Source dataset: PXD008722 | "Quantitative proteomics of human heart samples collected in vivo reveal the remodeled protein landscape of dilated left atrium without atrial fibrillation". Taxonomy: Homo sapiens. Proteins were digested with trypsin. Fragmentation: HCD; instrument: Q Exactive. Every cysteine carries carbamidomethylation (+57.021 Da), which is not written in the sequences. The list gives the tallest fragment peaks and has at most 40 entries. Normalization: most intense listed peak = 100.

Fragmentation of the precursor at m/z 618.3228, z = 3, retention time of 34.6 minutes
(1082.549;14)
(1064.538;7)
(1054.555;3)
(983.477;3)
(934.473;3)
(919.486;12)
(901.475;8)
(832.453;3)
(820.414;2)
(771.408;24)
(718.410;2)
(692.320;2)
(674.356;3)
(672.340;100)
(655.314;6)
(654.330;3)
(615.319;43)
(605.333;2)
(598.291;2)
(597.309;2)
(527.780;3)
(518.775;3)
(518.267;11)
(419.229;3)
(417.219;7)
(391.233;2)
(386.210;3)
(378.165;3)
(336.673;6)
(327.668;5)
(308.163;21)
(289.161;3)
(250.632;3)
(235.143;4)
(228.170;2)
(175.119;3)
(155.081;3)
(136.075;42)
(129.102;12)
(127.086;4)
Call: VKYVDLGGSYVGPTQNR
Confidence in the match: 98%
Elemental formula: C82H129N23O26; Calculated mass: 1851.9479 Da; Precursor mass error: -0.7 ppm; Backbone bonds with an ion: 13 of 16; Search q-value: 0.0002; From protein: Amine oxidase [flavin-containing] B (MAOB, P27338); Residues: 51-67; Neutral mass: 1851.947 Da; Order not shown by the fragments: V1-K2, V4-D5
Assignments: 127.086 [internal-GP-CO]; 136.075 [immonium Y]; 155.081 [internal-GP]; 175.119 [y1]; 228.170 [b2]; 250.632 [y4-H2O 2+]; 289.161 [y2]; 308.163 [y5 2+]; 327.668 [y6-H2O 2+]; 336.673 [y6 2+]; 378.165 [internal-YVD]; 386.210 [y7 2+]; 391.233 [b3]; 417.219 [y3]; 518.267 [y4]; 597.309 [y5-H2O]; 598.291 [y5-NH3]; 605.333 [b5]; 615.319 [y5]; 654.330 [y6-H2O]; 655.314 [y6-NH3]; 672.340 [y6]; 718.410 [b6]; 771.408 [y7]; 832.453 [b8]; 901.475 [b9-H2O]; 919.486 [b9]; 934.473 [y8]; 1054.555 [a10]; 1064.538 [b10-H2O]; 1082.549 [b10]